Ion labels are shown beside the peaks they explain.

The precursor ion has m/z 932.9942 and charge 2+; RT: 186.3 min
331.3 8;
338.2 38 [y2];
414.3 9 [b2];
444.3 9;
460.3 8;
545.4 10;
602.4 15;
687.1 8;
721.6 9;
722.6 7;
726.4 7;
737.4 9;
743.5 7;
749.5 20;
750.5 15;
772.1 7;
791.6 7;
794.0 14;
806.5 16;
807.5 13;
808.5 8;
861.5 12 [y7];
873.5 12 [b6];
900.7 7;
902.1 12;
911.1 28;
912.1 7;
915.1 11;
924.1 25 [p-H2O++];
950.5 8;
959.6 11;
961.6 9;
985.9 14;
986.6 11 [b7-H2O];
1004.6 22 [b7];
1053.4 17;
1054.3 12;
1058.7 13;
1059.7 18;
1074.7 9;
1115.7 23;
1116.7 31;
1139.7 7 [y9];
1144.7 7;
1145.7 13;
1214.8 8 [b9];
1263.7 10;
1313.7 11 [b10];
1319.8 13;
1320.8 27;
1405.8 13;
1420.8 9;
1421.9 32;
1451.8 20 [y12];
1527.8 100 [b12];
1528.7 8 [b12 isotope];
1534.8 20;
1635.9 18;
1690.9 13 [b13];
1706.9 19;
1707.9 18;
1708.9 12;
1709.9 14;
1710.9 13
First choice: (tmt)-PSPSQFMPLVVDYR (prob. 99%)
PTMs: a TMT 6/10/11-plex tag on the N-terminus
Elemental formula: C83[13C]4H134N19[15N]O23S
Matched intensity: 31%
Cleavages seen: 8 of 13

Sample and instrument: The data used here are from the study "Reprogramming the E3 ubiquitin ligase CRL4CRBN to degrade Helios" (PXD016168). The sample was sourced from Homo sapiens. Sample details: run type: fraction series; strain: Jurkat; material: cells; health: T-cell acute lymphoblastic leukemia cell line; time: 4 hours; tmt channels: vehicle (DMSO) x3, ALV1 1 µM, ALV2 1 µM; fraction: 22. The proteins were cleaved with trypsin. Acquired on Orbitrap Fusion Lumos with CID. Low-resolution MS/MS; allow 0.5 m/z on fragment masses.